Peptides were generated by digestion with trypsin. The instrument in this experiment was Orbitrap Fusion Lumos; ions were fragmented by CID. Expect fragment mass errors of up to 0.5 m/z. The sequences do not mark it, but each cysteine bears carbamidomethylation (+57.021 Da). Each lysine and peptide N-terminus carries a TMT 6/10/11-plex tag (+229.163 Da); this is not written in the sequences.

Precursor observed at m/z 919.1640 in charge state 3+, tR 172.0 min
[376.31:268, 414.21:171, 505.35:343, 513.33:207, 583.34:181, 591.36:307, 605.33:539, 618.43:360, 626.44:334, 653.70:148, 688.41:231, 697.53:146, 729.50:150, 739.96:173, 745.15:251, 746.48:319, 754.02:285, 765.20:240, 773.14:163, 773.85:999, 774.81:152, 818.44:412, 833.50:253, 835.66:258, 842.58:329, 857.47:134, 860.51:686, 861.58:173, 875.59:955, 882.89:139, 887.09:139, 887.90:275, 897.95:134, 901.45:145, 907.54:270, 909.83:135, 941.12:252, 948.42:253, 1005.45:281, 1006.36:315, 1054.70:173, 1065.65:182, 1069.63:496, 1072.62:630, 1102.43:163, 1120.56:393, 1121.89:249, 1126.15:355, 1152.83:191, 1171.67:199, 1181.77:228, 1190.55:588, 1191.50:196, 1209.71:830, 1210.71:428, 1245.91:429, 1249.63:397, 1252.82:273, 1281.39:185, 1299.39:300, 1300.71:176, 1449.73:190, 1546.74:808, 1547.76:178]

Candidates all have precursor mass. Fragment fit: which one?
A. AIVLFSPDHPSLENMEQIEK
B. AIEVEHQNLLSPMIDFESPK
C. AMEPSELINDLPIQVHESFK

AIVLFSPDHPSLENMEQIEK, option A.

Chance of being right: 99%
Ions assigned:
376.31  y1
505.35  y2
618.43  y3
746.48  y4
1006.36  y6
1120.56  y7
1249.63  y8
1449.73  y10
1546.74  y11
773.85  y11^2
842.58  y12^2
948.42  y14^2
1065.65  y16^2
1121.89  y17^2
1171.67  y18^2
414.21  b2
513.33  b3
626.44  b4
860.51  b6
1072.62  b8
1209.71  b9
605.33  b9^2
697.53  b11^2
754.02  b12^2
818.44  b13^2
941.12  b15^2
1005.45  b16^2
1069.63  b17^2
1126.15  b18^2
1190.55  b19^2
729.50  y4-17
857.47  y5-18
833.50  y12-18^2
1054.70  b8-18
688.41  b11-18^2
745.15  b12-18^2
875.59  y5 or b14^2
1181.77  b19-18^2 or a9
861.58  b6 13C
1210.71  b9 13C
1547.76  y11 13C